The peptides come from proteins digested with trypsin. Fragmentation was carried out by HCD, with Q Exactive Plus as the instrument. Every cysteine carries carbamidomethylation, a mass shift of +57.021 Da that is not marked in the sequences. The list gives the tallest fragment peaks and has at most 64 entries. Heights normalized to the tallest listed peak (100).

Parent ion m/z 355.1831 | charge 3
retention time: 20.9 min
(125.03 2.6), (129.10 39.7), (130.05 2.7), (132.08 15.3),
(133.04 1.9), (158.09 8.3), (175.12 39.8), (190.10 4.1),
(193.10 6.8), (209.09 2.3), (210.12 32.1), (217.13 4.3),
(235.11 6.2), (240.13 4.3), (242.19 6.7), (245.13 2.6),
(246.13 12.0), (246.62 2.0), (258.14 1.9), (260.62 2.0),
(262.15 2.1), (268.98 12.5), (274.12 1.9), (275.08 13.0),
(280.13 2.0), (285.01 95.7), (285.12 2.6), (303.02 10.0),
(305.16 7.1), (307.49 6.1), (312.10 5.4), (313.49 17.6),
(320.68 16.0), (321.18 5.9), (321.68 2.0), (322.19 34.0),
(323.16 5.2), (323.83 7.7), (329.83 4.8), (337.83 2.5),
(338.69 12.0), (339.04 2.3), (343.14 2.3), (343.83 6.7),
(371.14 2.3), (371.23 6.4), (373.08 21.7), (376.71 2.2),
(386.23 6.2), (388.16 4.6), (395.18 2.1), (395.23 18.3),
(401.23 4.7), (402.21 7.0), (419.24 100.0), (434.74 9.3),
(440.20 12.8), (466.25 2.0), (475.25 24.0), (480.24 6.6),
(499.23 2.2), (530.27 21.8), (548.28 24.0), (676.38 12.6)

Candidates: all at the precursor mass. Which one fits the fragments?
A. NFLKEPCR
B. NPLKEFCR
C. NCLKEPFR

NCLKEPFR (C). Count the b and y ions that match: 2 for A, 2 for B and 12 for C.

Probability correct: 99%
Peak assignments:
Imm-C(cam) 133.04
y1-NH3 158.09
y1 175.12
y3 2+ 210.12
PF-CO internal 217.13
KE-H2O internal 240.13
LK internal 242.19
PF internal 245.13
CL-CO internal 246.13
KE internal 258.14
CL internal 274.12
b2 275.08
y2-NH3 305.16
y2 322.19
b5 2+ 323.16
y5 2+ 338.69
b3-NH3 371.14
LKE internal 371.23
y6-H2O 2+ 386.23
b3 388.16
y6 2+ 395.23
y3-H2O 401.23
y3-NH3 402.21
y3 419.24
y7-H2O 2+ 466.25
y7 2+ 475.25
b4-NH3 499.23
y4-H2O 530.27
y4 548.28
y5 676.38